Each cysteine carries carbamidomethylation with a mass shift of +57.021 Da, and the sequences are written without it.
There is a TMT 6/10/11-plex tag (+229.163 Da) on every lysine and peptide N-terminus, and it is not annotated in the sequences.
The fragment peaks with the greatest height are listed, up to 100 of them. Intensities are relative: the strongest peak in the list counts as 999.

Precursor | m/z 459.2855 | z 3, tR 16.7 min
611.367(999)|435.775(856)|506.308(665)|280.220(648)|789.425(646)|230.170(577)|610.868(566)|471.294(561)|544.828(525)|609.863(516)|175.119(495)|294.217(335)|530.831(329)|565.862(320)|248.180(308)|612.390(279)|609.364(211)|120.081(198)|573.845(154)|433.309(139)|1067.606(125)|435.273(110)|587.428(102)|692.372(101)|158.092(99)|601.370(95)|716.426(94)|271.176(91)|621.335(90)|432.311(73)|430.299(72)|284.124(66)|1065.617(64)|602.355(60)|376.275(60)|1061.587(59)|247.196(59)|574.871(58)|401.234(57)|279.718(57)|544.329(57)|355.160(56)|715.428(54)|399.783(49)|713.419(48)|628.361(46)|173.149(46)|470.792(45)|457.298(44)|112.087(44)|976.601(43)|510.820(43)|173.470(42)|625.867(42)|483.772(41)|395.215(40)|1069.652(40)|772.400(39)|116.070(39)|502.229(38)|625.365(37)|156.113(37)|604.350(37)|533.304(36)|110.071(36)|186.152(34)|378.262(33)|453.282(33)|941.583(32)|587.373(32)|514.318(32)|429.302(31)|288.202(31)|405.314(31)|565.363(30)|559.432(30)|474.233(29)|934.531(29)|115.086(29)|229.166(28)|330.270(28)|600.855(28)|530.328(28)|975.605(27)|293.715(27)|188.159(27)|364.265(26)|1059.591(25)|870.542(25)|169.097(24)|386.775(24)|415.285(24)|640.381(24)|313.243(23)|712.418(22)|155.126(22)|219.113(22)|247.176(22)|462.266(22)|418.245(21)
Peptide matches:
1. KPADAFLR, probability 99%
PTMs: only the fixed ones | Theoretical neutral mass: 1374.8389 Da | Precursor mass error: -3.1 ppm | Bonds covered: 7 of 7 | From protein: Thiamine thiazole synthase (CTHT_0017160, G0S2G6) | Location: 134-141 | Measured neutral mass: 1374.835 Da | Order not shown by the fragments: none
Peak labels: imm. R-17 at 112.087, imm. F at 120.081, y1-17 at 158.092, PA internal at 169.097, y1 at 175.119, AF internal at 219.113, whole tag at 230.170, y2-17 at 271.176, PAD internal at 284.124, y2 at 288.202, b1^2 at 294.217, PADA internal at 355.160, b3^2 at 378.262, y7^2 at 395.215, y3-17 at 418.245, y3 at 435.273, b4^2 at 435.775, precursor-18^3 at 453.282, b5^2 at 471.294, PADAF internal at 502.229, y4 at 506.308, b6^2 at 544.828, a1 at 559.432, b1 at 587.428, b7^2 at 601.370, y5 at 621.335, y6 at 692.372, y7-17 at 772.400, y7 at 789.425, b4 at 870.542, b5 at 941.583

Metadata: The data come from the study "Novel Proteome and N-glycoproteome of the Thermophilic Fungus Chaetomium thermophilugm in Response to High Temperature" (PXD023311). Sample organism: Thermochaetoides thermophila. The proteins were cleaved with trypsin. Instrument: Q Exactive Plus, HCD.